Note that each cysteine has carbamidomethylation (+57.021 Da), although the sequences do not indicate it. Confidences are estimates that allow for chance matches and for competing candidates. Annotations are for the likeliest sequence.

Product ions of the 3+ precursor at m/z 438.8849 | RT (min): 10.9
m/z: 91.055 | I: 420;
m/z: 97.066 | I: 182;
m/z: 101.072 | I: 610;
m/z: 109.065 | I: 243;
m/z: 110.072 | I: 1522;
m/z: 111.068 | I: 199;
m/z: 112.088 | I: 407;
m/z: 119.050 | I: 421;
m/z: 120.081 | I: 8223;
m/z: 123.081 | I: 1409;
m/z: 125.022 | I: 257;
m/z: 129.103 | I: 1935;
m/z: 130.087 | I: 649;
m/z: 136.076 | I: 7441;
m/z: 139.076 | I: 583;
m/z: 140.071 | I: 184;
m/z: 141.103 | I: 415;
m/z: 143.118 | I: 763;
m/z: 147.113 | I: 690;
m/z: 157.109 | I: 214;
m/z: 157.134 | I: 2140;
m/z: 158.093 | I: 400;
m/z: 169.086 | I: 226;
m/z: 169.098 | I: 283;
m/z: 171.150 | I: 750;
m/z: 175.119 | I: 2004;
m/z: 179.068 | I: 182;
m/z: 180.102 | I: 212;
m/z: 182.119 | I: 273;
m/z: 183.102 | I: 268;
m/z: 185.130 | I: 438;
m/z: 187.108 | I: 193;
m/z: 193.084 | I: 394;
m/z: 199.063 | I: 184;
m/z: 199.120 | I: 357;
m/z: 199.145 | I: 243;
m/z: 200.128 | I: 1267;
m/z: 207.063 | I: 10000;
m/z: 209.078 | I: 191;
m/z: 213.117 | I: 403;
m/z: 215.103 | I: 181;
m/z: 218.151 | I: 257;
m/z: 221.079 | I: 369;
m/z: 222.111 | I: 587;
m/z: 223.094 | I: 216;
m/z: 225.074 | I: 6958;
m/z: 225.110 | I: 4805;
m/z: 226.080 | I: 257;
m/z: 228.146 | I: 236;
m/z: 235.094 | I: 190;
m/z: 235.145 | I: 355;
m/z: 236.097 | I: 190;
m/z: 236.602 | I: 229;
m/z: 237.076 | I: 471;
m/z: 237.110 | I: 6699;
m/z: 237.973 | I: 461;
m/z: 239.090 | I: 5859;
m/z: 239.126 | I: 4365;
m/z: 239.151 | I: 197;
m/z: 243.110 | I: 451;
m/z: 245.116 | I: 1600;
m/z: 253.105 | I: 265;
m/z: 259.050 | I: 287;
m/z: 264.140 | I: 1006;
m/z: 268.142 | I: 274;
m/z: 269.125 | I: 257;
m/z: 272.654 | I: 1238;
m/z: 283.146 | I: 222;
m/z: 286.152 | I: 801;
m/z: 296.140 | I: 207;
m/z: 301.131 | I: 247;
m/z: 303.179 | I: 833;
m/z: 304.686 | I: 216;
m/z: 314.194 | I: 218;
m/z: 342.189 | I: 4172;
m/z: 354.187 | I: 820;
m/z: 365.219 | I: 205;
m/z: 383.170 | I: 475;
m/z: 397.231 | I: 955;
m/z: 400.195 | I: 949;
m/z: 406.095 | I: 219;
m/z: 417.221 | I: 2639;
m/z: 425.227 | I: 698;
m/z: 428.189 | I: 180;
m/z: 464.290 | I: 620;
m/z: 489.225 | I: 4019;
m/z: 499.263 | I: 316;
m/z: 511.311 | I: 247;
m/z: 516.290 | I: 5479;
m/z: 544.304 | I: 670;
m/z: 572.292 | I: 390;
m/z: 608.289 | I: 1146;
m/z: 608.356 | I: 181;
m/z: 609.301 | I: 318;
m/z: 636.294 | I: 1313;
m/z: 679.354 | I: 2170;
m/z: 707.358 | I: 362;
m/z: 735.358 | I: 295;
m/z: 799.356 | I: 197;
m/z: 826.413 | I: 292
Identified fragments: 175.119 -> y1 +R | 303.179 -> y2 +Q | 417.221 -> y3 +N | 516.290 -> y4 +V | 679.354 -> y5 +Y | 228.146 -> b2 +RA | 342.189 -> b3 +N | 489.225 -> b4 +M(+15.99) | 245.116 -> b4^2 | 636.294 -> b5 +F | 799.356 -> b6 +Y | 157.109 -> y1-H2O | 158.093 -> y1-NH3 | 286.152 -> y2-NH3 | 400.195 -> y3-NH3 | 499.263 -> y4-NH3 | 425.227 -> b4-CH4SO | 236.602 -> b4-NH3^2 | 572.292 -> b5-CH4SO | 735.358 -> b6-CH4SO | 314.194 -> a3 | 101.072 -> imm(Q) | 112.088 -> imm(R-NH3) | 120.081 -> imm(F) | 136.076 -> imm(Y)
Suggested sequence: RANM(+15.99)FYVNQR, firm
PTMs: oxidation on M4; Precursor error: +2.3 ppm; Intensity explained: 39%; Bonds covered: 8 of 9; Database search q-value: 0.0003; Order taken from the database: R1-A2

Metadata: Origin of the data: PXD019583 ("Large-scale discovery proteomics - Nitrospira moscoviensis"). Derived from Nitrospira moscoviensis. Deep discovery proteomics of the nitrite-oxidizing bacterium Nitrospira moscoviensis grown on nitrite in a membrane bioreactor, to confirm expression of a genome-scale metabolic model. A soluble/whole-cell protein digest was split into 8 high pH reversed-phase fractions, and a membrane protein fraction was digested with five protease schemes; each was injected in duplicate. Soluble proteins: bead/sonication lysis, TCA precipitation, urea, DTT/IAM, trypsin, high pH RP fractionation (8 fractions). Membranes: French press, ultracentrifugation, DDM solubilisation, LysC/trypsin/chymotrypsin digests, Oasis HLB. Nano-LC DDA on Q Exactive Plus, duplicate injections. Sample details: strain: M-1; genome: NZ_CP011801.1; material: cells; medium: NOB mineral salts medium with nitrite; setting: membrane bioreactor, steady state; extract: membrane protein fraction (DDM solubilised). The protein sample was treated with trypsin for digestion.